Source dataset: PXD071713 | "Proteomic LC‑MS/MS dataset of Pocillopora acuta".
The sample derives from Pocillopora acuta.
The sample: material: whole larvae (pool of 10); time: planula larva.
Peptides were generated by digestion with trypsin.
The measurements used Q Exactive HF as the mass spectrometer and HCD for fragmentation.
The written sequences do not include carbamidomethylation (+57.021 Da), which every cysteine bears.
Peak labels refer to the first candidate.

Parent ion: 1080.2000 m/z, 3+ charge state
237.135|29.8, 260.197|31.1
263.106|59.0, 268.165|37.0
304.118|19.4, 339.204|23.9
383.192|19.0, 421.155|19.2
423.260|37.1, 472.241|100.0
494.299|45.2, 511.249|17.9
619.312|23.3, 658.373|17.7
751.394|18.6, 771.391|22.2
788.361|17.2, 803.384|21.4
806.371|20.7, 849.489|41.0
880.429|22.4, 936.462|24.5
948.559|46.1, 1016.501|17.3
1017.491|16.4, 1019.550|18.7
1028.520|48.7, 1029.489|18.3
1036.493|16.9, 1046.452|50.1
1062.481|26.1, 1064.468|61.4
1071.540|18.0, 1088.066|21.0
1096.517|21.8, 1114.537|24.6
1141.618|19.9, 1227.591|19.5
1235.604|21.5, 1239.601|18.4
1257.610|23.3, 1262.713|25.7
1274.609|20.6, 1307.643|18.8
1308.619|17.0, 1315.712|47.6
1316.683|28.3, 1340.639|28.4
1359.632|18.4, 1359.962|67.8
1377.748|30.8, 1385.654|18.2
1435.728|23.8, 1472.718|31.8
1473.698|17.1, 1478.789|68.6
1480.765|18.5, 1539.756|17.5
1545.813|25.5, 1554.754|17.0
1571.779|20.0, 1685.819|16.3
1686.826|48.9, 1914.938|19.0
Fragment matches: y2 260.197 | int. PIG 268.165 | int. PIGD 383.192 | y3 423.260 | y4 494.299 | int. PIGDQ 511.249 | y7 849.489 | y8 948.559 | b13-H2O 1046.452 | b13 1064.468 | y20++ 1088.066 | y11 1262.713 | b15 1274.609 | y12 1377.748 | y13 1478.789
Ranked matches:
#1 GGGSPGSGGYSSLPIGDQSVTDSNLVQQVAYLK | 0.90
Chemical formula: C139H220N38O51
Calculated mass: 3237.5790 Da
Matched intensity: 30%
Bond coverage: 10 of 32
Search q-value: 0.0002
From protein: Rootletin-like coiled-coil domain-containing protein (pdam_00009995, A0A3M6V0K0)
Location: 111-143
Measured neutral mass: 3237.578 Da